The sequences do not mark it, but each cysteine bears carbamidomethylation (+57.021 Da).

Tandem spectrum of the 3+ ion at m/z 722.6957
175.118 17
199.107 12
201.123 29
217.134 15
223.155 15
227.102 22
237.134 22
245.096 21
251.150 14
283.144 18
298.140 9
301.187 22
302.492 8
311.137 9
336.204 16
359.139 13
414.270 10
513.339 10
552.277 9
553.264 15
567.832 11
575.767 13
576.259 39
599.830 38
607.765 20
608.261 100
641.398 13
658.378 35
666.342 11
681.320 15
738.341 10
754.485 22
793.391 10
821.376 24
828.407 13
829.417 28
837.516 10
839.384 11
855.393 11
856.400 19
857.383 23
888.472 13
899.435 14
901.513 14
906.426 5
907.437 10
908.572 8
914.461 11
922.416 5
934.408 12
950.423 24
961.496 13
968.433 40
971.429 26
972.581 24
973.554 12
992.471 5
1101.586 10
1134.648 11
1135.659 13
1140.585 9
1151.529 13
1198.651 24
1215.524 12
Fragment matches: y3 +GPK at 301.187, y4 +L at 414.270, y5 +V at 513.339, y6 +Q at 641.398, y7 +L at 754.485, y8 +M(+15.99) at 901.513, y10 +EA at 1101.586, y11 +P at 1198.651, y11++ at 599.830, b2 +VH at 237.134, b3 +V at 336.204, b5 +SE at 552.277, b6 +E at 681.320, b7 +G at 738.341, b8 +T at 839.384, b9 +E at 968.433, y8-CH4SO at 837.516, y11-CH4SO at 1134.648, y11-CH4SO++ at 567.832, y17-NH3++ at 907.437, b8-H2O at 821.376, b9-H2O at 950.423, PEA internal at 298.140, y11-CH4SO isotope at 1135.659
Rank 1: VHVSEEGTEPEAM(+15.99)LQVLGPK [99%]
Modifications: oxidation on M13
Precursor mass error: -1.0 ppm
Intensity explained: 36%
Bond coverage: 14 of 19
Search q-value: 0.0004
From protein: Gelsolin (GSN, P06396)
Protein positions: 258-277
Taxon: Homo sapiens
Measured neutral mass: 2165.065 Da
Residues whose order the peaks leave open: V1-H2, S4-E5, E11-A12, G18-K20

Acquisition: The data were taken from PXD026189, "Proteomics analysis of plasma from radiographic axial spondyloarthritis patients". Biological source: Homo sapiens. The sample: material: depleted plasma; time: baseline; treatment: none (pre-treatment); clinical group: axial spondyloarthritis, responder. Digestion enzyme: trypsin. Instrument | Q Exactive HF.